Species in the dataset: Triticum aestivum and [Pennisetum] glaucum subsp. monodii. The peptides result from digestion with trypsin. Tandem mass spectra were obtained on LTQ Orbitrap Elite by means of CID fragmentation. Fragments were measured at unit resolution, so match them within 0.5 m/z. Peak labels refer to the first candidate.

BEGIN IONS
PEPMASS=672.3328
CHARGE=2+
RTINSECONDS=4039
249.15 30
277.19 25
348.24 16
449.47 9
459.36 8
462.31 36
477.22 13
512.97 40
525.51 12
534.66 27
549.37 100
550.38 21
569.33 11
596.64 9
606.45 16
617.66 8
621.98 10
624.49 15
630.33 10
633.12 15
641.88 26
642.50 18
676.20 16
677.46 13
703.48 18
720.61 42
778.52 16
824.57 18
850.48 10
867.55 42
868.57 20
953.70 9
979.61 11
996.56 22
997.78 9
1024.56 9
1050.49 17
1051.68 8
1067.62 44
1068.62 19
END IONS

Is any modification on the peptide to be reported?
Yes. Modification entry: carbamylation on K6.

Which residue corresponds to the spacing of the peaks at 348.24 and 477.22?
A residue mass of 129.04, that of glutamate (E), matches the observed gap of 128.98.

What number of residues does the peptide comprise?
The peptide is 11 residues long.

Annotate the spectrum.
a2: 249.15
b2: 277.19
b3: 348.24
b4-H2O: 459.36
y4: 462.31
b4: 477.22
y5: 549.37
y5 isotope: 550.38
b5-H2O: 606.45
b5: 624.49
y6: 720.61
b6-NH3: 778.52
y7-NH3: 850.48
y7: 867.55
y7 isotope: 868.57
y8: 996.56
y9: 1067.62
y9 isotope: 1068.62

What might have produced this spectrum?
{"YLAEFK[+43.0058]SGTER": "90%"}

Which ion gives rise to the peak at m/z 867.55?
That's y7 at m/z 867.55, in other words the last 7 residues (FKSGTER), charge 1+.